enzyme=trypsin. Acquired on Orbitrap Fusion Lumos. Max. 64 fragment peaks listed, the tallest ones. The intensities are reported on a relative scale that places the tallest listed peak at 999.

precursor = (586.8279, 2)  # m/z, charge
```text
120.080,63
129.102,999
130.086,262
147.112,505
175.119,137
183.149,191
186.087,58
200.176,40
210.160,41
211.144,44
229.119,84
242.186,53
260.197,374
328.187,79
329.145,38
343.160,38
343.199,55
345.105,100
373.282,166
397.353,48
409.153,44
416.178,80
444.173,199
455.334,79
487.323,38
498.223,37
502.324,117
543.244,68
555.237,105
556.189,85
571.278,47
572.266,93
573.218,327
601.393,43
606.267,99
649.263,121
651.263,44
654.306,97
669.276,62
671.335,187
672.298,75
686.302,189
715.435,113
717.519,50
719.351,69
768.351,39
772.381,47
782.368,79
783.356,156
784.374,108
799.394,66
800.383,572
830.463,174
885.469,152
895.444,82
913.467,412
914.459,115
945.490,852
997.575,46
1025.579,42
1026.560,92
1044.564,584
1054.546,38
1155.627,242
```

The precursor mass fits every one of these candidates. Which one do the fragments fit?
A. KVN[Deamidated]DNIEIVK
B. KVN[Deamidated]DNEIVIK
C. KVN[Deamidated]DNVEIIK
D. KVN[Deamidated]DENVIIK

C fits best.

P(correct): 0.99
Fragment matches: 129.10 y(1)-H2O | 130.09 y(1)-NH3 | 147.11 y(1) | 200.18 a(2) | 210.16 b(2)-H2O | 211.14 b(2)-NH3 | 229.12 int. VE | 242.19 y(2)-H2O | 260.20 y(2) | 329.15 int. DNV | 343.16 int. NVE | 343.20 b(3) | 345.11 int. N[Deamidated]DN | 373.28 y(3) | 444.17 int. VN[Deamidated]DN | 502.32 y(4) | 555.24 b(5)-NH3 | 572.27 b(5) | 601.39 y(5) | 654.31 b(6)-NH3 | 671.34 b(6) | 715.44 y(6) | 772.38 a(7) | 782.37 b(7)-H2O | 783.36 b(7)-NH3 | 800.38 b(7) | 830.46 y(7) | 885.47 a(8) | 895.44 b(8)-H2O | 913.47 b(8) | 945.49 y(8) | 1026.56 b(9) | 1044.56 y(9)